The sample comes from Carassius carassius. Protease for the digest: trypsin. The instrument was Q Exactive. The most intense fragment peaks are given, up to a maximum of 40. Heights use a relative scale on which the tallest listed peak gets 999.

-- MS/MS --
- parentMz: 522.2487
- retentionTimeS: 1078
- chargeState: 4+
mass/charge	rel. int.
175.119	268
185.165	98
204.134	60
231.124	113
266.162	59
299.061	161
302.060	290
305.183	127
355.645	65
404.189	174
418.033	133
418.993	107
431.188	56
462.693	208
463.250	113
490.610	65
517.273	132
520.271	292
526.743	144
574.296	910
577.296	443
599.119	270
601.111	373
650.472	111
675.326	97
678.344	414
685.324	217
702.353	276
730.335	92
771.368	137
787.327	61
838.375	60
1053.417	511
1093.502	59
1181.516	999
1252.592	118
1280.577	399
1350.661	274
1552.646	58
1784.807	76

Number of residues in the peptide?
Residue count: 20.

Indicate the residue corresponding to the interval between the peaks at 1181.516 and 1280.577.
The gap equals 99.061 and corresponds to valine (V), which has a residue mass of 99.068.

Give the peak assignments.
y2: 204.13
y3: 305.18
y5: 463.25
y6: 520.27
y7: 577.30
y8: 678.34
b2: 266.16
b7: 838.38
b9 2+: 526.74
b10: 1181.52
b11: 1280.58
a11: 1252.59

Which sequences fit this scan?
KHGC[Carbamidomethyl]AFHVDEVQTGGGTTGK (99%)
Likely interfering peptide: TNEKEQMQGLNDR, charge 3, m/z 521.58; its peaks: y1 175.12, y3 404.19, y4 517.27, y5 574.30, y6 702.35, b6 730.34